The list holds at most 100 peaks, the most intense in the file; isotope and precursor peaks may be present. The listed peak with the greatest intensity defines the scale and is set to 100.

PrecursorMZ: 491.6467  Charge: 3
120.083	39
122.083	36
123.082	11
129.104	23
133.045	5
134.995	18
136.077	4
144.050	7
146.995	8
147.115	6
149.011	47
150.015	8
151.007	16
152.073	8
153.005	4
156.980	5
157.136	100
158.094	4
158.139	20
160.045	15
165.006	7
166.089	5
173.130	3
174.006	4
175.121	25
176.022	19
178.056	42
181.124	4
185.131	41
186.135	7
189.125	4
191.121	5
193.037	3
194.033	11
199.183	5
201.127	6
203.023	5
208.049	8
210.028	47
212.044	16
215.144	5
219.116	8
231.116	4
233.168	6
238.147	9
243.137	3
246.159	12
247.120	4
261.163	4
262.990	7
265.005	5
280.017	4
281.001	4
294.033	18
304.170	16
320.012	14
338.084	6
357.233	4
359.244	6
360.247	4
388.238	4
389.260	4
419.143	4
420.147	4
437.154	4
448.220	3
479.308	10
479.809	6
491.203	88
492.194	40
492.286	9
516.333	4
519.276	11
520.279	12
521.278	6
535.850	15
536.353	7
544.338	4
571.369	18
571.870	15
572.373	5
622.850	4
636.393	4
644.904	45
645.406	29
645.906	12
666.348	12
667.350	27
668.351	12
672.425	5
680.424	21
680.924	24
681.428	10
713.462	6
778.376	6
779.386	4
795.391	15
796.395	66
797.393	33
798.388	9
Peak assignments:
y1+	175.121
y5+	544.338
y9++	479.308
y10++	535.850
y11++	571.369
y12++	644.904
y13++	680.424
b2+	185.131
y1-NH3+	158.094
y12-NH3++	636.393
a2+	157.136
immonium F	120.083
a2+ 13C	158.139
b2+ 13C	186.135
y9++ 13C	479.809
y10++ 13C	536.353
y11++ 13C	571.870
y11++ 13C2	572.373
y12++ 13C	645.406
y12++ 13C2	645.906
y13++ 13C	680.924
y13++ 13C2	681.428
Ranked matches:
#1 IAFAITAIKGVGRR, 0.90
Theoretical neutral mass: 1471.8987 Da | Bond coverage: 7 of 13 | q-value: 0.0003 | Residues whose order the peaks leave open: T6-K9, G10-R13

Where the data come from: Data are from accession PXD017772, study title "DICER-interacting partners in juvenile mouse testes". The sample under study is from Mus musculus. The study asks which proteins interact with the endonuclease DICER in male germ cells, as part of work on DICER's role in processing pericentric major satellite repeat transcripts during spermatogenesis. DICER was immunoprecipitated from juvenile mouse testis lysate in two replicates and compared with a rabbit IgG control immunoprecipitation. Conditions of this sample: material: testis lysate; time: 17-18 days postpartum; treatment: anti-DICER immunoprecipitation; extract: immunoprecipitate, on-bead trypsin digest. The digest was prepared with trypsin. Instrument: Q Exactive HF-X (fragmentation by HCD).